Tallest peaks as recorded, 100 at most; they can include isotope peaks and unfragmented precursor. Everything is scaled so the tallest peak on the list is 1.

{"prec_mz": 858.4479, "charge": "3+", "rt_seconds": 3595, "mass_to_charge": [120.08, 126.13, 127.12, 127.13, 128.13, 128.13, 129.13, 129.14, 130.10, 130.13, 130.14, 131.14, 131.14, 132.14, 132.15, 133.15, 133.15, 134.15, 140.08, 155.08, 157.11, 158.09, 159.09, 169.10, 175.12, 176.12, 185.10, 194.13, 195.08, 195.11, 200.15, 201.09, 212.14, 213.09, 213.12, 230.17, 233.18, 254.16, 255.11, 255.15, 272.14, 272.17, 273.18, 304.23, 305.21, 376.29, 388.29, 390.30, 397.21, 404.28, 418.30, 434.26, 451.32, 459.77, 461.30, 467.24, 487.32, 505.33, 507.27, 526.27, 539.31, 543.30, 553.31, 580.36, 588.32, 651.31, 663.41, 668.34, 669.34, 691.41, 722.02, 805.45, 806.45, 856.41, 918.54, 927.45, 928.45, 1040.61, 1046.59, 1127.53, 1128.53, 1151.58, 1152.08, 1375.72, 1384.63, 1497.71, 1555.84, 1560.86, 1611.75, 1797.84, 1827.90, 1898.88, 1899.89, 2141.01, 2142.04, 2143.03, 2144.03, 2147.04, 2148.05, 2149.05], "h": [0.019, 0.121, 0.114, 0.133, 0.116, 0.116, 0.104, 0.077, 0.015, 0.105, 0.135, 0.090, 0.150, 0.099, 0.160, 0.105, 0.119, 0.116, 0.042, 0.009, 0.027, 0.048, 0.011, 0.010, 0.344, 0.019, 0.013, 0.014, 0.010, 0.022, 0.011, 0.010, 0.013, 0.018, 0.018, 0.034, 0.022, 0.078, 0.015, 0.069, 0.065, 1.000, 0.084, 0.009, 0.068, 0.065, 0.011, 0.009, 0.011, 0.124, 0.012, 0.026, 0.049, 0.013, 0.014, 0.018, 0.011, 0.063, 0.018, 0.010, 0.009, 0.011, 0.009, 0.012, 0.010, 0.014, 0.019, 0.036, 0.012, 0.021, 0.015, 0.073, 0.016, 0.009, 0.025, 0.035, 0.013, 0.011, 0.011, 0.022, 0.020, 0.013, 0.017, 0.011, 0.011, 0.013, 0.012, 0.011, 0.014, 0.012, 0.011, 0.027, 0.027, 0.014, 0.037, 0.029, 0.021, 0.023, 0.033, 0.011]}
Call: (+304.21)-VTWNLQEAEASTPALDRDPR 0.99
PTMs: a TMTpro tag on the N-terminus
Share of listed intensity explained: 82%
Bonds covered: 10 of 19
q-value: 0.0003
Protein: PHD and RING finger domain-containing protein 1 (Phrf1, Q63625)
Residues: 1415-1434
Species: Rattus norvegicus
Precursor neutral mass: 2572.322 Da
Order taken from the database: E7-E9, A10-D16, R17-D18
Peak labels: 126.13 [reporter]; 127.12 [reporter]; 127.13 [reporter]; 128.13 [reporter]; 128.13 [reporter]; 129.13 [reporter]; 129.14 [reporter]; 130.13 [reporter]; 130.14 [reporter]; 131.14 [reporter]; 131.14 [reporter]; 132.14 [reporter]; 132.15 [reporter]; 133.15 [reporter]; 133.15 [reporter]; 134.15 [reporter]; 157.11 [y1-H2O]; 158.09 [y1-NH3]; 159.09 [imm. W]; 169.10 [PA internal]; 175.12 [y1]; 176.12 [y1 M+1]; 201.09 [EA internal]; 213.09 [DP internal]; 254.16 [y2-H2O]; 255.15 [y2-NH3]; 272.14 [DR internal]; 272.17 [y2]; 273.18 [y2 M+1]; 305.21 [cleaved tag]; 376.29 [a1]; 397.21 [PALD internal]; 404.28 [b1]; 487.32 [b2-H2O]; 505.33 [b2]; 526.27 [y4-NH3]; 543.30 [y4]; 553.31 [PALDR internal]; 663.41 [a3]; 668.34 [PALDRD internal]; 669.34 [PALDRD internal M+1]; 691.41 [b3]; 805.45 [b4]; 806.45 [b4 M+1]; 918.54 [b5]; 1046.59 [b6]; 1151.58 [b18++]; 1152.08 [b18++ M+1]; 1375.72 [b9]

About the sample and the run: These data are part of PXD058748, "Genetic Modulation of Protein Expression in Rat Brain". The sample derives from Rattus norvegicus. Recorded for this sample: material: whole brain. The peptides come from proteins digested with trypsin. MS2 spectra: HCD, acquired on Orbitrap Fusion.